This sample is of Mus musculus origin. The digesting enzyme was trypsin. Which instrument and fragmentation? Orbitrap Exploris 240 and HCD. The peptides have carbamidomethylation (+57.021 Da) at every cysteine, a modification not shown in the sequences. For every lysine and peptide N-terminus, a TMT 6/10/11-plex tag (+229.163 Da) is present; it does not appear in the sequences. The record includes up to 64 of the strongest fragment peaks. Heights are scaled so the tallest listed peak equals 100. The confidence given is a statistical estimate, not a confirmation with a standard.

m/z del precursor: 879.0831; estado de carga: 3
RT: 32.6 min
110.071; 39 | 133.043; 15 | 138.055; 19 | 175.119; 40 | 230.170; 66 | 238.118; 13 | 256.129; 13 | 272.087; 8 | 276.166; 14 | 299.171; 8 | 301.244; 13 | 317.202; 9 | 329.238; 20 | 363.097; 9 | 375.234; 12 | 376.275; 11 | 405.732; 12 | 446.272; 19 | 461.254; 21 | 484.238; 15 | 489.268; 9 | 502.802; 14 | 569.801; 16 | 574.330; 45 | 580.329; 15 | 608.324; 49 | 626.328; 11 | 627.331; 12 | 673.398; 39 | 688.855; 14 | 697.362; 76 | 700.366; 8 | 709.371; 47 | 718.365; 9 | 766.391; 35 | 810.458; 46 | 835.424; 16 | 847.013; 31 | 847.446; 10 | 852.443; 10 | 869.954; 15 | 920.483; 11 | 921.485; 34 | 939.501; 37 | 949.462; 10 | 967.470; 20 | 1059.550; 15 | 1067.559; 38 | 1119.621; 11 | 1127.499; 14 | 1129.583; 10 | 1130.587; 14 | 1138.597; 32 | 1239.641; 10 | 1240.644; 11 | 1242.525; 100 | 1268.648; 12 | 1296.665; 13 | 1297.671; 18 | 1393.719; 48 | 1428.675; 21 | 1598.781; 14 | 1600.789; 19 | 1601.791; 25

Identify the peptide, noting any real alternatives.
SSGFTGNSCDPGTAQEHVQAVTR - very high

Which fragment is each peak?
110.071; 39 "immonium H" | 133.043; 15 "immonium C(cam)" | 138.055; 19 "?" | 175.119; 40 "y1+" | 230.170; 66 "cleaved tag" | 238.118; 13 "PGT-H2O internal" | 256.129; 13 "PGT internal" | 272.087; 8 "?" | 276.166; 14 "y2+" | 299.171; 8 "VQA internal" | 301.244; 13 "?" | 317.202; 9 "b1+" | 329.238; 20 "?" | 363.097; 9 "SCD internal" | 375.234; 12 "y3+" | 376.275; 11 "?" | 405.732; 12 "y7++" | 446.272; 19 "y4+" | 461.254; 21 "b3+" | 484.238; 15 "?" | 489.268; 9 "?" | 502.802; 14 "?" | 569.801; 16 "y10++" | 574.330; 45 "y5+" | 580.329; 15 "a4+" | 608.324; 49 "b4+" | 626.328; 11 "?" | 627.331; 12 "?" | 673.398; 39 "y6+" | 688.855; 14 "y13-NH3++" | 697.362; 76 "y13++" | 700.366; 8 "?" | 709.371; 47 "b5+" | 718.365; 9 "?" | 766.391; 35 "b6+" | 810.458; 46 "y7+" | 835.424; 16 "?" | 847.013; 31 "?" | 847.446; 10 "?" | 852.443; 10 "?" | 869.954; 15 "?" | 920.483; 11 "?" | 921.485; 34 "y8-H2O+" | 939.501; 37 "y8+" | 949.462; 10 "b8-H2O+" | 967.470; 20 "b8+" | 1059.550; 15 "?" | 1067.559; 38 "y9+" | 1119.621; 11 "?" | 1127.499; 14 "b9+" | 1129.583; 10 "?" | 1130.587; 14 "?" | 1138.597; 32 "y10+" | 1239.641; 10 "y11+" | 1240.644; 11 "y11+ 13C" | 1242.525; 100 "b10+" | 1268.648; 12 "?" | 1296.665; 13 "y12+" | 1297.671; 18 "y12+ 13C" | 1393.719; 48 "y13+" | 1428.675; 21 "?" | 1598.781; 14 "?" | 1600.789; 19 "?" | 1601.791; 25 "?"

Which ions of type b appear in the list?
b1, b3, b4, b5, b6, b8, b9 and b10.